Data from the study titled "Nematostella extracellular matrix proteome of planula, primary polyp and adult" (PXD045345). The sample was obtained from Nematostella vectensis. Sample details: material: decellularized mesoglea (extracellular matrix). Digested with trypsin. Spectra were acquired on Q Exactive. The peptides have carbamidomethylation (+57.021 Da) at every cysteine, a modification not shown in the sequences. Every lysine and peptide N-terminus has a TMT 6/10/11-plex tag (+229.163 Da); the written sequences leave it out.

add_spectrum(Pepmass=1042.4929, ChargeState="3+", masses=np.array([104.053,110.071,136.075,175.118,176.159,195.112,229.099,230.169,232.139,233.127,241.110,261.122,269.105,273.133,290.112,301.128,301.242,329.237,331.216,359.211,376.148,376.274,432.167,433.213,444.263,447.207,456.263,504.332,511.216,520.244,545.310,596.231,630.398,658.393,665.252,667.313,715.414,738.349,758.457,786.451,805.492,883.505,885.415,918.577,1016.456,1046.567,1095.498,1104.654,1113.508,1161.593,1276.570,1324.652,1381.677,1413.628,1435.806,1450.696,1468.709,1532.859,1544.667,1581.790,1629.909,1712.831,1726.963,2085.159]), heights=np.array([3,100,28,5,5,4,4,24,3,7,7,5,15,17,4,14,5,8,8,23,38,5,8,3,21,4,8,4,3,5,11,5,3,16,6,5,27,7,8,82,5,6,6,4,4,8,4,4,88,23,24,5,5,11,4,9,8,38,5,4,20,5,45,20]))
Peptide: VDTLGAPYDYGSIMHYPMFAFSSNGR, confident, 99%
Mods: only the fixed ones
Formula: C139[13C]4H206N33[15N]O41S2
Calculated mass: 3124.4626 Da
Error: -1.8 ppm
Backbone bonds with an ion: 24 of 25
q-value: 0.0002
Precursor neutral mass: 3124.457 Da
Order not fixed by the main ion series: S23-N24
Peaks accounted for: y1 175.118; y2 232.139; y4 433.213; y5 520.244; y6 667.313; y7 738.349; y8 885.415; y9 1016.456; y10 1113.508; y11 1276.570; y12 1413.628; y13 1544.667; b1 329.237; b2 444.263; b3 545.310; b4 658.393; b5 715.414; b6 786.451; b7 883.505; b8 1046.567; b9 1161.593; b10 1324.652; b11 1381.677; b12 1468.709; b13 1581.790; b14 1712.831; y10-H2O 1095.498; b12-H2O 1450.696; a1 301.242; a4 630.398; a6 758.457; int. PM 229.099; int. PY-CO 233.127; int. MH-CO 241.110; int. PY 261.122; int. MH 269.105; int. HY-CO 273.133; int. HY 301.128; int. PYD 376.148; int. MHY 432.167; int. PYDYG 596.231; immonium M 104.053; immonium H 110.071; immonium Y 136.075; whole tag 230.169